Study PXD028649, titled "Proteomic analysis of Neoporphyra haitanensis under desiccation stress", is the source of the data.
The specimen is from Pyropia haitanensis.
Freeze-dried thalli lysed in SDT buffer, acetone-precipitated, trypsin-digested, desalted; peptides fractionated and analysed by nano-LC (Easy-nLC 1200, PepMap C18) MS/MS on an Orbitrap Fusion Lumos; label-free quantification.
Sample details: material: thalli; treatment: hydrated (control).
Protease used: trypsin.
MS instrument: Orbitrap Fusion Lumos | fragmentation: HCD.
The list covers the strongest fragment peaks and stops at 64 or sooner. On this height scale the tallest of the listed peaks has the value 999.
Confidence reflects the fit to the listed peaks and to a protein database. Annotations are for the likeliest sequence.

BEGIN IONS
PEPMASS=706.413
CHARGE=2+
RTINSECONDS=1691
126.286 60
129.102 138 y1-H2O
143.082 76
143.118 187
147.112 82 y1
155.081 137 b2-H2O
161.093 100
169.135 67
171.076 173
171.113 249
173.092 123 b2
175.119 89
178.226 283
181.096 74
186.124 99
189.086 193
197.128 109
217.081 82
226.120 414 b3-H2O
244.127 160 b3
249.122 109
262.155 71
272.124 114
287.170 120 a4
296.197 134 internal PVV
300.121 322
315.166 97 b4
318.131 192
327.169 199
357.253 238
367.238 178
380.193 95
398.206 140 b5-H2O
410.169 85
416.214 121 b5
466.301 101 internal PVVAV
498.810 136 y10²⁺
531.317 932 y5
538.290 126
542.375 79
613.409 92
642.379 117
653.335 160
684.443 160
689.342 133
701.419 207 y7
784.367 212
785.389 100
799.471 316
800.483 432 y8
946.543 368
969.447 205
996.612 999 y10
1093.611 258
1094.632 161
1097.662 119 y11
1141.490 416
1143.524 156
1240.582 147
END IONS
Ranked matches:
1) ATAATPVVAVPVSTK (near certain)
Modifications: none
Elemental formula: C63H110N16O20
Source protein: Uncharacterized protein (I4F81_002567, A0ACC3BPY5)
Location: 106-120
Neutral mass: 1410.811 Da